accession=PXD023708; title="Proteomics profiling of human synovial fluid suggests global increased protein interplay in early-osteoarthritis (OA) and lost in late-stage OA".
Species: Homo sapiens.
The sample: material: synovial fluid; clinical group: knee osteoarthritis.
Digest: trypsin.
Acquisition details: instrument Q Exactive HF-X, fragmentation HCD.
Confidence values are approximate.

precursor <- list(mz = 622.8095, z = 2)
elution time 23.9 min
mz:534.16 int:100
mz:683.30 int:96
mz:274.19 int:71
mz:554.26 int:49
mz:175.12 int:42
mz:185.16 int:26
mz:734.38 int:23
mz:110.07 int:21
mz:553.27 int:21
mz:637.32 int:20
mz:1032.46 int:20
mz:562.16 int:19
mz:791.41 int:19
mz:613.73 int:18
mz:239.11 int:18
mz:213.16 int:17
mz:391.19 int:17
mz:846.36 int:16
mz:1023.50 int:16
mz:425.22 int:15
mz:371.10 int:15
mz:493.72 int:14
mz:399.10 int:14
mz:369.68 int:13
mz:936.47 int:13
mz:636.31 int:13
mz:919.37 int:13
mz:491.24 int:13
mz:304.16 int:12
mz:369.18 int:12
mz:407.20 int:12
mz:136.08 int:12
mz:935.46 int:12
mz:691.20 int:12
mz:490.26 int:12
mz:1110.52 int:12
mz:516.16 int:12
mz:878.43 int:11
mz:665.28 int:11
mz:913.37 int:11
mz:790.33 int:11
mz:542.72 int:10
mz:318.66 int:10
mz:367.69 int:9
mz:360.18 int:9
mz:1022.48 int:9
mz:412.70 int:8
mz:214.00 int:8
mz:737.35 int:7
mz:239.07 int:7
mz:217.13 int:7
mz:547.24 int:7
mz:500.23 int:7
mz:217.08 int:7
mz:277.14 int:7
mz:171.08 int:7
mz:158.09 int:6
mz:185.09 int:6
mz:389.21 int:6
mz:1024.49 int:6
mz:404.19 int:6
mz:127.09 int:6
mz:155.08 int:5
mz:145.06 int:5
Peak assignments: 175.12 [y1]; 304.16 [y2]; 547.24 [y5]; 790.33 [y7]; 919.37 [y8]; 1032.46 [y9]; 213.16 [b2]; 158.09 [y1-NH3]; 185.16 [a2]
First choice: LVIENEAGDER - very likely
Modifications: none
Molecular formula: C51H85N15O21
Matched intensity: 14%
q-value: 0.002
From protein: Inter-alpha-trypsin inhibitor heavy chain H2 (ITIH2, P19823)
Position in protein: 628-638
Neutral mass: 1243.604 Da